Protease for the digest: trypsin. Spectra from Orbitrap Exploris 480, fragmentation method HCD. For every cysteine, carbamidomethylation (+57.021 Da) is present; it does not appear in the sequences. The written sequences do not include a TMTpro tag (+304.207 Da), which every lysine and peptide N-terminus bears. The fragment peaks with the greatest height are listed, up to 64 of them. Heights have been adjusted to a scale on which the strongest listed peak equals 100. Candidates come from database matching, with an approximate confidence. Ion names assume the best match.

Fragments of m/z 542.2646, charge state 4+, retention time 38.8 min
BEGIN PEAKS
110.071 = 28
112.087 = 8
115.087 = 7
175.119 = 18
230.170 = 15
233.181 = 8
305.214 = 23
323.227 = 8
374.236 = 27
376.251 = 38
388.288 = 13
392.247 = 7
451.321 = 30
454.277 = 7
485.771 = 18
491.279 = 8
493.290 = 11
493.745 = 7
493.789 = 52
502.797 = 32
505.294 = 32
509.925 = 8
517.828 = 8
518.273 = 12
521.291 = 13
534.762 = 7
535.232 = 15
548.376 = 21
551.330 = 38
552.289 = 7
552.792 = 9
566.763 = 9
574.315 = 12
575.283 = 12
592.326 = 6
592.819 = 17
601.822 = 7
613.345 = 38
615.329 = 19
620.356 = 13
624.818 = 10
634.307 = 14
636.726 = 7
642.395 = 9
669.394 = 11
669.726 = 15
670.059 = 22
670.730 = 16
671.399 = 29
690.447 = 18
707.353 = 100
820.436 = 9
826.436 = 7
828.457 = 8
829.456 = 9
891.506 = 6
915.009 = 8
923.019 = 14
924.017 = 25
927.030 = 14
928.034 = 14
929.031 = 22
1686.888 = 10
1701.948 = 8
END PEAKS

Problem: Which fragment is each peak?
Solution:
110.071	immonium H
112.087	immonium R-NH3
175.119	y(1)
305.214	tag ion
376.251	b(1)
454.277	y(4)-CH4SO
505.294	b(2)
518.273	y(4)
534.762	y(9)-CH4SO++
551.330	y(5)-CH4SO
566.763	y(9)++
574.315	b(3)-H2O
575.283	y(10)-H3PO4++
592.326	b(3)
615.329	y(5)
624.818	y(11)-H3PO4++
707.353	b(4)
820.436	b(5)

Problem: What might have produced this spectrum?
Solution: AESDLVDGRHS[Phospho]PPM[Oxidation]VR
Conf.: firm

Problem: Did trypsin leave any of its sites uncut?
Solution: The peptide has 1, after R9.